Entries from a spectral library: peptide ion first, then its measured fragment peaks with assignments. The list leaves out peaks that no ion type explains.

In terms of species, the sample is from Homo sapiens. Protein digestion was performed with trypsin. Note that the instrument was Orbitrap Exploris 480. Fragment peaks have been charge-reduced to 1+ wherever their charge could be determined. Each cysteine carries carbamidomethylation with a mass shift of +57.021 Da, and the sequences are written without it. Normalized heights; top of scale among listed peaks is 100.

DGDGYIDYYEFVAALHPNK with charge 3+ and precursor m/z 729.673
110.071 55 imm. H
120.081 100 imm. F
129.102 27 y1-H2O
136.076 97 imm. Y
145.061 23 a2
147.113 16 y1
173.055 39 b2
261.156 23 y2
358.211 41 y3
679.386 25 y6
750.423 62 y7
950.478 20 y16(2+)
996.560 27 y9
1566.745 31 y13
Reliability: confident, 99%

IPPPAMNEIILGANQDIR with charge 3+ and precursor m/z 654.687
175.119 5 y1
211.145 9 b2
288.203 15 y2
387.198 5 y7(2+)
645.329 17 y5
716.369 13 y6
721.371 7 b7
773.389 100 y7
850.411 72 b8
867.461 9 y16-H2O(2+)
886.476 49 y8
963.496 70 b9
999.556 15 y9
1076.577 23 b10
Reliability: confident, 99%

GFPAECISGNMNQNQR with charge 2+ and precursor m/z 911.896
298.140 19 PAE internal
417.218 8 y3
790.372 8 y6
809.855 100 y14(2+)
904.407 17 y7
961.420 22 y8
1048.459 40 y9
1161.544 16 y10
1321.597 20 y11
1450.636 14 y12
Reliability: probable, 90%